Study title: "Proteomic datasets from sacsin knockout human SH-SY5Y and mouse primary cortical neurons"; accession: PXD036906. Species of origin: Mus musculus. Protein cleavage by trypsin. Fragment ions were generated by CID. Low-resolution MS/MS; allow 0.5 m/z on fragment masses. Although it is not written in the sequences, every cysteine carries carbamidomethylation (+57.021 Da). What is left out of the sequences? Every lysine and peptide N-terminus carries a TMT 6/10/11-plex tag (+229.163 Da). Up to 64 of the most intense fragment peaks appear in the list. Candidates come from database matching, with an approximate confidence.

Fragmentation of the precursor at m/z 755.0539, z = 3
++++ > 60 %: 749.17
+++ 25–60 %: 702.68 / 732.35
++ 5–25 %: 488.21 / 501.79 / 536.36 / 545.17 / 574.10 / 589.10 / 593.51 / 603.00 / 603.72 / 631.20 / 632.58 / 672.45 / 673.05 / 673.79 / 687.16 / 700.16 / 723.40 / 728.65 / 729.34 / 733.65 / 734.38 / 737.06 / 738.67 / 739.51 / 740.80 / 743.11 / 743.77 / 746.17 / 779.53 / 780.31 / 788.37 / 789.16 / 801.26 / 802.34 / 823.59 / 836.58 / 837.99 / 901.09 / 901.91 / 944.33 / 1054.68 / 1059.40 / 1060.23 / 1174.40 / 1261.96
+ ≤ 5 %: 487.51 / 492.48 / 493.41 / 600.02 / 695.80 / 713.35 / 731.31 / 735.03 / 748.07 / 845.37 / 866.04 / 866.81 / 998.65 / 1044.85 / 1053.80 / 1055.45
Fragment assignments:
488.21	b2-NH3
545.17	b7 2+
574.10	y4
603.00	b8 2+
631.20	b9 2+ or y11 2+
687.16	y5
729.34	b11-H2O 2+
743.11	y13 2+
749.17	p-H2O 3+
788.37	y6
845.37	b13 2+
1059.40	y9
1060.23	y9 isotope
1174.40	y10
Ranked matches:
1. QFICSHSDGTLTIWNVR	99%
Modifications: only the fixed ones
Elemental formula: C97[13C]4H156N27[15N]O29S
Error: -0.9 ppm
Backbone bonds with an ion: 6 of 16
Protein: Syntaxin-binding protein 5 (Stxbp5, Q8K400)
Residues: 252-268
Protein's organism: Mus musculus
Neutral mass: 2262.140 Da
Order not fixed by the main ion series: Q1-C4, S5-S7, G9-L11, W14-R17